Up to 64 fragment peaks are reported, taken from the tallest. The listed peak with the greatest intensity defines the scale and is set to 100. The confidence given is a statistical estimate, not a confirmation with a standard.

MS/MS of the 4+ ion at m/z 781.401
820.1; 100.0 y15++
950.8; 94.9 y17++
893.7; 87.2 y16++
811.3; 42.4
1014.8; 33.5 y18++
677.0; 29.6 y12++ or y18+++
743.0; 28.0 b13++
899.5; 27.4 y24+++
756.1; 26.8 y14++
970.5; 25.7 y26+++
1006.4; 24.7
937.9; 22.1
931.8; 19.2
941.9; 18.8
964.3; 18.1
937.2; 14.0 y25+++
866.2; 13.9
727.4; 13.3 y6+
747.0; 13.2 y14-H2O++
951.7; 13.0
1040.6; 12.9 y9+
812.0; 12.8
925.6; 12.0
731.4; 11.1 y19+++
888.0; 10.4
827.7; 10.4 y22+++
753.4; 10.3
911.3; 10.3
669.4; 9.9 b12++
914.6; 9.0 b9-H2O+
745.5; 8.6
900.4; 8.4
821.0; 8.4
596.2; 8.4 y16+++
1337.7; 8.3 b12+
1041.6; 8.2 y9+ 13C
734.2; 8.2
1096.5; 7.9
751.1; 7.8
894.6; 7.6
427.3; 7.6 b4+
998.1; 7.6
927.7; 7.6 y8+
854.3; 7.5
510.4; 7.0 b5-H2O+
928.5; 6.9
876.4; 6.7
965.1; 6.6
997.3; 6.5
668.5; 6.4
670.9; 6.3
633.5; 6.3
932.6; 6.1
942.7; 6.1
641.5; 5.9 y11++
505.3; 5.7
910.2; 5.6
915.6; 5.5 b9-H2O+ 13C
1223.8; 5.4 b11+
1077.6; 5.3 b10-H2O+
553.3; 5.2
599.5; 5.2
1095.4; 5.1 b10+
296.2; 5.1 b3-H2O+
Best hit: LTVLTDSDSYQNFQGTAQIITVSHQIDK
Conf.: good
PTMs: none | Molecular formula: C136H216N36O48 | Theoretical neutral mass: 3121.5568 Da | Share of listed intensity explained: 62% | From protein: Pyruvate kinase (pyk, Q601E7) | Measured neutral mass: 3121.575 Da | Order not fixed by the main ion series: L1-T2, T5-D6, S7-S9, G15-A17, Q18-I19, T21-V22, S23-K28

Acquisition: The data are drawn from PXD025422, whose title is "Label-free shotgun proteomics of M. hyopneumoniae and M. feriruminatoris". Organisms in this study: Mesomycoplasma hyopneumoniae 232 and Mycoplasma feriruminatoris. Experimental condition: strain: 232; material: cells; medium: Hayflick medium without glucose with 0.5% sodium pyruvate; time: 48 h growth. Proteolytic enzyme: trypsin. Instrument and fragmentation method: LTQ Orbitrap Velos, CID. The fragment scans are low resolution (about ±0.5 m/z).